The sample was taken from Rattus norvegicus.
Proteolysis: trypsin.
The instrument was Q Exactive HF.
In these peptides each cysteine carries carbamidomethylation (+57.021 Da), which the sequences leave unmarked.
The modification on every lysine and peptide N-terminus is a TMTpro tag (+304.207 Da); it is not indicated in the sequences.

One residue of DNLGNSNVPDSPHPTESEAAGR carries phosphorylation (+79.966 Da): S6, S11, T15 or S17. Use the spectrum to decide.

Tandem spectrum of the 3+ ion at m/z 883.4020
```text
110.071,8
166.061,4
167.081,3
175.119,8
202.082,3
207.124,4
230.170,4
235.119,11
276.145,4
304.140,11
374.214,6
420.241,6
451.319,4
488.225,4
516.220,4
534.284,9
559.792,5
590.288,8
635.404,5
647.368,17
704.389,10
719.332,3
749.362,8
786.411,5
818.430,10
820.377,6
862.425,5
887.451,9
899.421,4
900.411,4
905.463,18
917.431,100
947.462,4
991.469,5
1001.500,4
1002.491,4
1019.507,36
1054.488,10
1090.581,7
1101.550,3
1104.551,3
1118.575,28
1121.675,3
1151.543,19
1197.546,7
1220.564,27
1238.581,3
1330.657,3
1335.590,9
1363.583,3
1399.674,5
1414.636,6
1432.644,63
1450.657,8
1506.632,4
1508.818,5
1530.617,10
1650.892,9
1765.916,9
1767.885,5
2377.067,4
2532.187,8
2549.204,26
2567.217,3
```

Modified at S11: DNLGNSNVPDS(+79.97)PHPTESEAAGR. Putting the modification on S11 matches y9 at 917.431, y10 at 1054.488 and y11 at 1151.543; putting it on T15 does not. Checked against b6 at 905.463, b7 at 1019.507 and b8 at 1118.575: S11 fits, no fit for S6. On the basis of y9 at 917.431, y10 at 1054.488 and y11 at 1151.543, the site that fits is S11, not S17.

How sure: 99%
Fragment matches: Imm-H (110.071); y1 (175.119); NS internal (202.082); PH-CO internal (207.124); PH internal (235.119); y4 (374.214); b1 (420.241); b2 (534.284); y6 (590.288); b3 (647.368); b4 (704.389); y7 (719.332); b5 (818.430); y8 (820.377); b6-H2O (887.451); y9-H2O (899.421); y9-NH3 (900.411); b6 (905.463); y9 (917.431); b7-H2O (1001.500); b7 (1019.507); y10 (1054.488); a8 (1090.581); b8-NH3 (1101.550); b8 (1118.575); y11 (1151.543); y12-H3PO4 (1220.564); b10 (1330.657); y13-H3PO4 (1335.590); b11-H3PO4 (1399.674); y14-H3PO4 (1432.644); y14 (1530.617)